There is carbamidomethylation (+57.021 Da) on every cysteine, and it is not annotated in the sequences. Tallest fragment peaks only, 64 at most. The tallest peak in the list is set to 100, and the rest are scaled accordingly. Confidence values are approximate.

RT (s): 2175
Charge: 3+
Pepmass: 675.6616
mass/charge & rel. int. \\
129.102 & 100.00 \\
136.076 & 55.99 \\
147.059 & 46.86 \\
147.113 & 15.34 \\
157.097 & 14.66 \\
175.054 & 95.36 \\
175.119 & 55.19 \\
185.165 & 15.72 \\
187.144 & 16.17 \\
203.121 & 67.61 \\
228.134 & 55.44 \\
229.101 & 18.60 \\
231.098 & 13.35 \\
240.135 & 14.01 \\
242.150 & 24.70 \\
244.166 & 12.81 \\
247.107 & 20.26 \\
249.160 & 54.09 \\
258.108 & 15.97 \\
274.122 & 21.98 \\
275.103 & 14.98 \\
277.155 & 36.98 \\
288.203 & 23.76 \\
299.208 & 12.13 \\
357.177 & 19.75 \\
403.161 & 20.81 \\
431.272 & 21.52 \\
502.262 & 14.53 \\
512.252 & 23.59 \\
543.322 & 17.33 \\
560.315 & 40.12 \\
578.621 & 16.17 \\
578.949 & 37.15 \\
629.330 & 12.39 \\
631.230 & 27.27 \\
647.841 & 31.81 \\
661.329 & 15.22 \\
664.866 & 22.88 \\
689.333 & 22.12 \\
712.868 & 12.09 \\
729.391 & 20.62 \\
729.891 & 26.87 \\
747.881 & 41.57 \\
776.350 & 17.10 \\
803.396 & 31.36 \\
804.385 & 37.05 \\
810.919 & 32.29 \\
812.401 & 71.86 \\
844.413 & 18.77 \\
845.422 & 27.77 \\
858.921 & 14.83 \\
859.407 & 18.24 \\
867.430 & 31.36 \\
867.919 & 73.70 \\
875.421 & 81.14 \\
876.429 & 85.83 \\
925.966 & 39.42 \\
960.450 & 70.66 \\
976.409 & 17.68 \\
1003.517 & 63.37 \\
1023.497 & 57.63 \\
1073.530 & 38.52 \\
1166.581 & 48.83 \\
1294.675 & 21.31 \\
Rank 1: (carb)-MVQEAEKYKAEDEKQR
Assignment confidence: 0.99
Formula: C84H137N25O31S
Monoisotopic mass: 2023.9633 Da
Bond coverage: 12 of 15
Measured neutral mass: 2023.963 Da
Order taken from the database: A5-E6, E11-D12, K14-Q15
What each peak is: 175.119 is y1; 431.272 is y3; 560.315 is y4; 804.385 is y6; 875.421 is y7; 1003.517 is y8; 502.262 is y8(2+); 1166.581 is y9; 1294.675 is y10; 647.841 is y10(2+); 747.881 is y12(2+); 812.401 is y13(2+); 876.429 is y14(2+); 925.966 is y15(2+); 175.054 is b1; 274.122 is b2; 803.396 is y13-H2O(2+); 867.430 is y14-H2O(2+); 867.919 is y14-NH3(2+); 147.059 is a1; 228.134 is internal VQ; 258.108 is internal QE; 357.177 is internal VQE; 136.076 is immonium Y

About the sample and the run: The sample is from Homo sapiens. Recorded for this sample: clinical group: histologically normal; time: fetal; material: ovary; extract: basic reversed-phase peptide fractionation; method: basic reversed-phase fractionation, LTQ Orbitrap Elite; fraction: 24. Digestion was done with trypsin. The experiment used HCD for fragmentation.